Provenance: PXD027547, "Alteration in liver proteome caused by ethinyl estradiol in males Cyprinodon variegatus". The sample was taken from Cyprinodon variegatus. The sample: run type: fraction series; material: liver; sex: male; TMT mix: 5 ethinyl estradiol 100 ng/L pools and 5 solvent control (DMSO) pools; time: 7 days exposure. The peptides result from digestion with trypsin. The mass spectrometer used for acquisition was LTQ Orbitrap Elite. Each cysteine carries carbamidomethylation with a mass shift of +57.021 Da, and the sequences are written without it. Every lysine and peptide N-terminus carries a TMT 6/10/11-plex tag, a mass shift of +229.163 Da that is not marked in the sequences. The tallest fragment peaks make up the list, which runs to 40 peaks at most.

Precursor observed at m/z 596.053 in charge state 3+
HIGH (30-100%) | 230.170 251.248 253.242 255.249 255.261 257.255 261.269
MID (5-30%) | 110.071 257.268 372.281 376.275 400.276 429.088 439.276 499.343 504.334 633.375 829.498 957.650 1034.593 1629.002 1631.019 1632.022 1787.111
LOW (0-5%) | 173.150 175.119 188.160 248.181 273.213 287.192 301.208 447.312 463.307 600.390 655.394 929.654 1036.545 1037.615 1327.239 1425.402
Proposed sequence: GIVTKPVEGAK (0.90)
Modified residues: only the fixed ones | Elemental formula: C73[13C]12H147N16[15N]3O21 | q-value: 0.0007 | Observed mass: 1785.137 Da
What each peak is: 230.170 intact tag, 829.498 y6, 376.275 y1, 504.334 y3, 957.650 b5, 400.276 b2, 499.343 b3, 372.281 a2, 633.375 y4, 287.192 b1, 929.654 a5, 600.390 b4, 447.312 y2